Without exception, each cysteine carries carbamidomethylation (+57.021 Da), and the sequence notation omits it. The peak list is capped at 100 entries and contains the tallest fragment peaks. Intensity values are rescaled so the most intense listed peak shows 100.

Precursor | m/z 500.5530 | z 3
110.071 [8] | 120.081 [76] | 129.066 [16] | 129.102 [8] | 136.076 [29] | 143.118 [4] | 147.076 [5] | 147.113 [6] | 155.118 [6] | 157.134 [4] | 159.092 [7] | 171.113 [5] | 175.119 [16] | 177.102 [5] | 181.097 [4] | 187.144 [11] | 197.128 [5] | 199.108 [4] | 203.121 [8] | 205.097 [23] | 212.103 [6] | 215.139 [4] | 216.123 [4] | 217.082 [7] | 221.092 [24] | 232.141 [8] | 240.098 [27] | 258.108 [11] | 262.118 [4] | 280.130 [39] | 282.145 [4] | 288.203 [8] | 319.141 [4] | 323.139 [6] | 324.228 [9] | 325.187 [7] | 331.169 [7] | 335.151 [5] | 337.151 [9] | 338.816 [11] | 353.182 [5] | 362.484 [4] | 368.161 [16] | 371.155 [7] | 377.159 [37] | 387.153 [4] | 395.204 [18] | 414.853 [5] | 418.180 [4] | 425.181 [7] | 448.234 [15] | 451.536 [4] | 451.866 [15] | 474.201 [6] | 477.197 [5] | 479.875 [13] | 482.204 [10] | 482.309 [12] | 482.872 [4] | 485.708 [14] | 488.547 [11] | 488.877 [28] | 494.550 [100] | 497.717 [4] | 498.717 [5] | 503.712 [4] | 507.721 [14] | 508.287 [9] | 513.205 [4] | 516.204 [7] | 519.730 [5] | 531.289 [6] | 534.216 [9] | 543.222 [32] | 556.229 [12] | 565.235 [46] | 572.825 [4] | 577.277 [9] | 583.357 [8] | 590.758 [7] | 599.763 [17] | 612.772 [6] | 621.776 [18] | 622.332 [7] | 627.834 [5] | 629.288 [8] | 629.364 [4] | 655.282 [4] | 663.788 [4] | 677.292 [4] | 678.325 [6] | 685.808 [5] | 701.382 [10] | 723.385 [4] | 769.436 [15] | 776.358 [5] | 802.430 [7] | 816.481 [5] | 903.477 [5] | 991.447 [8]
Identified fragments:
175.119,y_1+
335.151,y_2+
448.234,y_3+
577.277,y_4+
678.325,y_5+
565.235,y_9++
377.159,y_9+++
621.776,y_10++
414.853,y_10+++
685.808,y_11++
258.108,b_2+
556.229,y_9-H2O++
612.772,y_10-H2O++
677.292,y_11-NH3++
240.098,b_2-H2O+
353.182,b_3-H2O+
494.550,p-H2O+++
Best hit: EQIDNLATELCR with a calcium ion in place of two protons (+37.947 Da) (unlocalised)
ID confidence: 0.90
From protein: SNARE-associated protein Snapin (Snapin, Q9Z266)
Species: Mus musculus
Measured neutral mass: 1498.637 Da

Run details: Organism(s): Mus musculus. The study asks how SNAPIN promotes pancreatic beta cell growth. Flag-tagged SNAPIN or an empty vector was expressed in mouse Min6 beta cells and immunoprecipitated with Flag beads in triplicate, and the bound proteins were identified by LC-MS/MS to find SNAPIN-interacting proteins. Sample conditions: strain: Min6; material: pancreatic beta cell line cells; treatment: anti-Flag pull-down; extract: Flag immunoprecipitation eluate. Proteins were cut into peptides with trypsin. The measurements used Orbitrap Fusion Lumos as the mass spectrometer and HCD for fragmentation.